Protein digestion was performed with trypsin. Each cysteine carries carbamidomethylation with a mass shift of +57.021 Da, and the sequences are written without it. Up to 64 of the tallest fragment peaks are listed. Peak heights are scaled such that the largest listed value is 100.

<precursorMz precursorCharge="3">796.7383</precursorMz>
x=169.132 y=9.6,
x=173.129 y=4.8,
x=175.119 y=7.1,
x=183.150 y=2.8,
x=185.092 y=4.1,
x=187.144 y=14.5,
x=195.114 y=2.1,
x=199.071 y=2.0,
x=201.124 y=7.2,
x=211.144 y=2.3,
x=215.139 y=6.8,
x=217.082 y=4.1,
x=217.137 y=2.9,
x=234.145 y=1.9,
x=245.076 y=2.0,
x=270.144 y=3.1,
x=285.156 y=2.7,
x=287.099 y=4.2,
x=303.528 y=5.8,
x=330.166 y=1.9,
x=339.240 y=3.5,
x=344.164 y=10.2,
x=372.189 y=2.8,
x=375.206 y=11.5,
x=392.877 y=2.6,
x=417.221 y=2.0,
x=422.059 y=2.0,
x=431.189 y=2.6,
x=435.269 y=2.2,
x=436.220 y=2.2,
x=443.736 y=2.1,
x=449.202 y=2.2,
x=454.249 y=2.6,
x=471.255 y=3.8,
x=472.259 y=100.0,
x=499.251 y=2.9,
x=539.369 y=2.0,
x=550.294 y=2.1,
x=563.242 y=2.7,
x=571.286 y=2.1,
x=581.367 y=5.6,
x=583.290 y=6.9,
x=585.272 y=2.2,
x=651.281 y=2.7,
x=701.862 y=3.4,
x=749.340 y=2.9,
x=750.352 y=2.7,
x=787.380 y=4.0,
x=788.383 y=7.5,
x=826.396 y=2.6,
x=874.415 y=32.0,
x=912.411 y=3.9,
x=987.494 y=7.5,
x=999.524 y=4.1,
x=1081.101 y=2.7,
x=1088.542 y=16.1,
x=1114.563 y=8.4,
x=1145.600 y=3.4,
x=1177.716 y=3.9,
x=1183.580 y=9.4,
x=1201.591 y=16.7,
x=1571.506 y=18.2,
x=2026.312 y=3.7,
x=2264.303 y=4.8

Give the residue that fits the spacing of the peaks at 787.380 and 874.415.
A gap of 87.035 fits serine (S), residue mass 87.032.

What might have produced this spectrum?
KPIIETTTDDSVTLSWEPPMK
Chance of being right: 0.99
Also possible: none in contention

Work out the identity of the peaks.
- 375.206: y3
- 472.259: y4
- 787.380: y6
- 874.415: y7
- 987.494: y8
- 1088.542: y9
- 339.240: b3
- 581.367: b5
- 999.524: b9
- 1114.563: b10
- 1201.591: b11
- 454.249: y4-18
- 583.290: y5-18
- 1183.580: b11-18
- 173.129: VT-28 internal
- 183.150: PI-28 internal
- 187.144: TL-28 internal
- 195.114: PP internal
- 199.071: TD-18 internal
- 201.124: VT internal
- 211.144: PI internal
- 215.139: TL internal
- 217.082: TD internal